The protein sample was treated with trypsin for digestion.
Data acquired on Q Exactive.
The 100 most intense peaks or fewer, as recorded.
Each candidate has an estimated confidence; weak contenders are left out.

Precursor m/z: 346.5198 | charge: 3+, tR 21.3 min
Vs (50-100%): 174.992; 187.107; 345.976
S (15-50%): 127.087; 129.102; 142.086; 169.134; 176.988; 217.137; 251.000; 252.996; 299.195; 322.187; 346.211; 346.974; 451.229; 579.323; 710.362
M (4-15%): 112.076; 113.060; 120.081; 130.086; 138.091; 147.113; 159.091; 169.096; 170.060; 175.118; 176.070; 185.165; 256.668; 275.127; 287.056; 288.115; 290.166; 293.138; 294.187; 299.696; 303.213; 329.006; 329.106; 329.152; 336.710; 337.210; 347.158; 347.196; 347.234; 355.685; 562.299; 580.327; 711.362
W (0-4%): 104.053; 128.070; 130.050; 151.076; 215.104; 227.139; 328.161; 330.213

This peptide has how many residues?
The peptide has 8 residues.

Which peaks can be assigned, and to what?
175.12 is y1, 322.19 is y2, 451.23 is y3, 579.32 is y4, 290.17 is y4++, 710.36 is y5, 355.69 is y5++, 215.10 is b2, 562.30 is y4-NH3, 187.11 is a2, 104.05 is imm M, 120.08 is imm F, 580.33 is y4 isotope, 711.36 is y5 isotope

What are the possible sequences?
DVIMKEFR
Assignment confidence: high
Competing matches: n/a

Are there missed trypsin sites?
Cleavage did not occur after K5; the total is 1.

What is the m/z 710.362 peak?
m/z 710.362 represents y5, namely the last 5 residues (MKEFR), charge 1+.

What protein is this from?
ATP-dependent RNA helicase eIF4A (tif1, Q4WX43, Aspergillus fumigatus), residues 304 to 311 (shared; other genes: 4).